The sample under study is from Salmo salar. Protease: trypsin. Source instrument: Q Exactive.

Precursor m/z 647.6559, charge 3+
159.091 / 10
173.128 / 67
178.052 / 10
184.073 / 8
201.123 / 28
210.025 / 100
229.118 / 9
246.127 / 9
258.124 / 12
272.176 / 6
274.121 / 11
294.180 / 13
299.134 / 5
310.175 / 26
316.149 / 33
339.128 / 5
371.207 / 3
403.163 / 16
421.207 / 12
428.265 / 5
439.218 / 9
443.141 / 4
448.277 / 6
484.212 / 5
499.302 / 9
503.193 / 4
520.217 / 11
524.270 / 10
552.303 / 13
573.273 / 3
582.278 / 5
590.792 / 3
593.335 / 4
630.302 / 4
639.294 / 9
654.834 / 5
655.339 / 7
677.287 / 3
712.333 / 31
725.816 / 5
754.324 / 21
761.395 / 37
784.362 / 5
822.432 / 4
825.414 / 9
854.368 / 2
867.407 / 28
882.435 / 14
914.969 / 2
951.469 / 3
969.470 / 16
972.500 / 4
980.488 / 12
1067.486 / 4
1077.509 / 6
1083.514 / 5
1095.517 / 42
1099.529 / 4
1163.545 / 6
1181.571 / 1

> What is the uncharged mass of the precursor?
Multiplying (m/z − 1.00728) by 3 gives a neutral mass of 1939.946 Da.

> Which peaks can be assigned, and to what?
y2 (310.175), y3 (439.218), y4 (552.303), y5 (712.333), y6 (825.414), y7 (882.435), y8 (969.470), y9 (1083.514), y10 2+ (590.792), b3 (428.265), b4 (499.302), b6 (761.395), b8 (972.500), y3-H2O (421.207), y8-H2O (951.469), y10-NH3 (1163.545), y10-NH3 2+ (582.278), y11-H2O 2+ (639.294), b10-NH3 (1099.529), internal PNS (299.134), internal IWA (371.207), internal C[Carbamidomethyl]LE (403.163), internal WAFD (520.217), Imm-W (159.091)

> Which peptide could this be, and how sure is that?
KIWAFDPNSGLC[Carbamidomethyl]LEYK - confident, 99%